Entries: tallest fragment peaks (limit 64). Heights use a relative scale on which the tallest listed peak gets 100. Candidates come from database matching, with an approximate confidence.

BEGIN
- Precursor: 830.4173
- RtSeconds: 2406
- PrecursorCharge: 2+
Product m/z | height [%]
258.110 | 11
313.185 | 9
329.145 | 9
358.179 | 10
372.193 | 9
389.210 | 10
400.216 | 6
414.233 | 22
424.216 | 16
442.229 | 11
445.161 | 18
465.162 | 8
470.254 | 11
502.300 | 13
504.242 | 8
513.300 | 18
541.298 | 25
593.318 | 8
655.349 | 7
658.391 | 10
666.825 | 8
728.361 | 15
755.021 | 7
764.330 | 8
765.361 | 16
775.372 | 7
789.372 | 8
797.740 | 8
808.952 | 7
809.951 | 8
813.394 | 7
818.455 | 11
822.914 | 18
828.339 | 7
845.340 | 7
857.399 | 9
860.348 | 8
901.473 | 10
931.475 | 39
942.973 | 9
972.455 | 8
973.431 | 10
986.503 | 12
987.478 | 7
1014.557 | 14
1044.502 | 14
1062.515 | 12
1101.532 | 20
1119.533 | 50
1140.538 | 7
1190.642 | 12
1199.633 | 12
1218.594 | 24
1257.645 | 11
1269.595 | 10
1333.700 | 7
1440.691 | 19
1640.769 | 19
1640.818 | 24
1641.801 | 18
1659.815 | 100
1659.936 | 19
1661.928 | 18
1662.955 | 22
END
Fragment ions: 931.48 (y8), 1062.52 (y9), 1119.53 (y10), 1218.59 (y11), 329.15 (b4), 442.23 (b5), 541.30 (b6), 973.43 (b10), 1044.50 (y9-H2O), 1101.53 (y10-H2O), 424.22 (b5-H2O), 414.23 (a5), 513.30 (a6), 1659.82 (prec), 258.11 (internal GAE)
Potential peptides:
  AGAELVGMEDLADQIK (good, 90%)
Mods: none
Formula: C70H118N18O26S
Error: +0.9 ppm
Cleavages seen: 6 of 15
From protein: Large ribosomal subunit protein uL1 (rplA, P0A7L2)
Taxon: Escherichia coli
Measured neutral mass: 1658.820 Da
Cleavage: one end was not made by the enzyme

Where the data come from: Species in the dataset: Saccharomyces cerevisiae and Escherichia coli str. K-12 substr. W3110. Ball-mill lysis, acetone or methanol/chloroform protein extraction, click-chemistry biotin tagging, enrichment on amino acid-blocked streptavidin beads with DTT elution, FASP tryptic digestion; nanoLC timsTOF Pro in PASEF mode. The sample: extract: newly synthesised protein eluate (amino acid-blocked streptavidin beads). The proteins had been digested by trypsin. For these measurements the instrument was Bruker Daltonics timsTOF series.